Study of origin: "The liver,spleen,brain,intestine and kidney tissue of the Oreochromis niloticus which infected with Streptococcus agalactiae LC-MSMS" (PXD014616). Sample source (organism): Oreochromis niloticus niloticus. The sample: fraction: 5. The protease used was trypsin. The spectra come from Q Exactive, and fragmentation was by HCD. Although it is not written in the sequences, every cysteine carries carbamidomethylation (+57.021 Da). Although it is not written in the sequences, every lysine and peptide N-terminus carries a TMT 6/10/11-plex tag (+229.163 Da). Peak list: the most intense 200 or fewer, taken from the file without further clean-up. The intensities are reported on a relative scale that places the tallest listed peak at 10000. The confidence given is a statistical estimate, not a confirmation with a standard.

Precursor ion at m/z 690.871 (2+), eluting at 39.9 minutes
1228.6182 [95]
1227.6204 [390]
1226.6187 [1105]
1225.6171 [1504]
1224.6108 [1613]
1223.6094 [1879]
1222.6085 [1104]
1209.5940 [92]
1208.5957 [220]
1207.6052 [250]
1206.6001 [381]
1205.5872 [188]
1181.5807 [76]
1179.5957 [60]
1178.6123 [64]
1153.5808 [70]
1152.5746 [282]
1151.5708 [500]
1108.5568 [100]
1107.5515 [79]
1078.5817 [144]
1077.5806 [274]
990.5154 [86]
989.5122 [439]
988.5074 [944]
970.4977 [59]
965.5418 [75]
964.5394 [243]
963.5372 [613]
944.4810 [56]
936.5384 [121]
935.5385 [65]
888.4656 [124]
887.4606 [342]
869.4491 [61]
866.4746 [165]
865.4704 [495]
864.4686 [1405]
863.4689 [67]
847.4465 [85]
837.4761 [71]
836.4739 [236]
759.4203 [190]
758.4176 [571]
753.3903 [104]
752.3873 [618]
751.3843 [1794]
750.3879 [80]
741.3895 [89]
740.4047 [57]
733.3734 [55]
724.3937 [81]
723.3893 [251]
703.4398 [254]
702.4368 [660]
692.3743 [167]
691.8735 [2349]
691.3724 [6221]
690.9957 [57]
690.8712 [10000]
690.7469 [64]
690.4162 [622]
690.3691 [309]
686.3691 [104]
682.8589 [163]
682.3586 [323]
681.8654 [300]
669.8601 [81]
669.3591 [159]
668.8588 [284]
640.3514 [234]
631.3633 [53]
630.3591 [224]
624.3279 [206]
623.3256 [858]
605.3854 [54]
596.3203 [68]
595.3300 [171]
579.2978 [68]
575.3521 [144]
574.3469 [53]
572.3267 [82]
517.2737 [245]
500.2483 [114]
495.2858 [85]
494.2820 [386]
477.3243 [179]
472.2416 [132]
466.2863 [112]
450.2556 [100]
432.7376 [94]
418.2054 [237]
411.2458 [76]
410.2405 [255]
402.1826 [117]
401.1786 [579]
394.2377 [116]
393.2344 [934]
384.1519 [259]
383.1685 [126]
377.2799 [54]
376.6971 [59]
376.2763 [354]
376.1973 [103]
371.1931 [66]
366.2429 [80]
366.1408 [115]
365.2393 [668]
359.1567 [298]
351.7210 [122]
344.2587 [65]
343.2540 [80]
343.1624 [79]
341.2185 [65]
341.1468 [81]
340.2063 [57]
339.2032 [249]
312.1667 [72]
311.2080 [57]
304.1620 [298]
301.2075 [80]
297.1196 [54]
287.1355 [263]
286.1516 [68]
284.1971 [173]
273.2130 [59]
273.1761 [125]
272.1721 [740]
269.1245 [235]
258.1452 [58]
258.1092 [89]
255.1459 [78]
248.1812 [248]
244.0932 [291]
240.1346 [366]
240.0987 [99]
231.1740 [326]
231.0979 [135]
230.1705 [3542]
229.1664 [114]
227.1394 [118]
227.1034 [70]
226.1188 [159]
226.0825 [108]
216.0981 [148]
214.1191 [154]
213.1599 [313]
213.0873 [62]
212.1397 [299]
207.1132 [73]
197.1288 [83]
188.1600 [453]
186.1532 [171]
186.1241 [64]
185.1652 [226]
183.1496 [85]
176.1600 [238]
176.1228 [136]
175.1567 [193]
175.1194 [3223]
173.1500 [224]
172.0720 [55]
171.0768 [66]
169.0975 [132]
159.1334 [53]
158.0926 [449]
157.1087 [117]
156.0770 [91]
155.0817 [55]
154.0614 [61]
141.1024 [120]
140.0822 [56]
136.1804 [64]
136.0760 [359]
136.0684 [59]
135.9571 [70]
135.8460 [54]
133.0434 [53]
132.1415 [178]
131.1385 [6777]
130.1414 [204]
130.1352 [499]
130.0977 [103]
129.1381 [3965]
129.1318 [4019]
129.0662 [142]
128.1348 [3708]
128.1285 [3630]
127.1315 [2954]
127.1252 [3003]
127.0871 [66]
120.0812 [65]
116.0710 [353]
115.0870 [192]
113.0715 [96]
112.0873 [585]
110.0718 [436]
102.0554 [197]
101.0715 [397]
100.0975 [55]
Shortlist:
#1 YTEQLVNER 99%
Modifications: only the fixed ones
Molecular formula: C57[13C]4H98N15[15N]O20
Calculated mass: 1379.7248 Da
Matched intensity: 77%
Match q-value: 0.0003
Protein match: NADH dehydrogenase [ubiquinone] 1 alpha subcomplex subunit 5 (ndufa5, I3K9P9)
Protein positions: 47-55
Species: Oreochromis niloticus
Stretches of unproven order: none
Labelled peaks:
  690.8712 prec++
  131.1385 reporter
  691.3724 prec++ isotope
  129.1318 reporter
  129.1381 reporter
  128.1348 reporter
  128.1285 reporter
  230.1705 intact tag
  175.1194 y1
  127.1252 reporter
  127.1315 reporter
  691.8735 prec++ 2nd isotope
  751.3843 b4
  864.4686 b5
  988.5074 y8
  393.2344 b1
  623.3256 b3
  365.2393 a1
  752.3873 b4 isotope
  963.5372 b6
  112.0873 Imm-R-NH3
  401.1786 y3-NH3
  758.4176 y6
  130.1352 reporter
  865.4704 b5 isotope
  158.0926 y1-NH3
  989.5122 y8 isotope
  101.0715 Imm-Q
  494.2820 b2
  136.0760 Imm-Y
  887.4606 y7
  231.1740 intact tag isotope
  682.3586 prec-NH3++
  213.1599 internal LV
  681.8654 prec-H2O++
  359.1567 internal TEQ
  304.1620 y2
  244.0932 internal NE
  1077.5806 b7
  287.1355 y2-NH3
  723.3893 a4
  517.2737 y4
  964.5394 b6 isotope
  418.2054 y3
  836.4739 a5
  185.1652 internal LV-CO
  630.3591 y5
  624.3279 b3 isotope
  130.1414 reporter
  102.0554 Imm-E
  759.4203 y6 isotope
  132.1415 reporter isotope
  595.3300 a3
  692.3743 prec++ 3rd isotope
  866.4746 b5 2nd isotope
  682.8589 prec-NH3++ isotope
  214.1191 internal VN
  216.0981 internal NE-CO
  1078.5817 b7 isotope
  176.1228 y1 isotope
  231.0979 internal TE
  472.2416 internal TEQL
  888.4656 y7 isotope
  402.1826 y3-NH3 isotope
  157.1087 y1-H2O
  394.2377 b1 isotope
  500.2483 y4-NH3
  466.2863 a2
  226.0825 internal NE-H2O
  753.3903 b4 2nd isotope
  240.0987 internal EQ-H2O
  741.3895 y6-NH3
  258.1092 internal EQ
  990.5154 y8 2nd isotope
  847.4465 b5-NH3
  495.2858 b2 isotope
  724.3937 a4 isotope
  341.1468 internal TEQ-H2O
  366.2429 a1 isotope
  343.1624 internal VNE
  965.5418 b6 2nd isotope
  837.4761 a5 isotope
  286.1516 y2-H2O
  371.1931 internal EQL
  341.2185 internal QLV
  935.5385 a6
  186.1241 internal VN-CO
  213.0873 internal TE-H2O
  869.4491 y7-H2O
  970.4977 y8-H2O
  740.4047 y6-H2O
  733.3734 b4-H2O
  631.3633 y5 isotope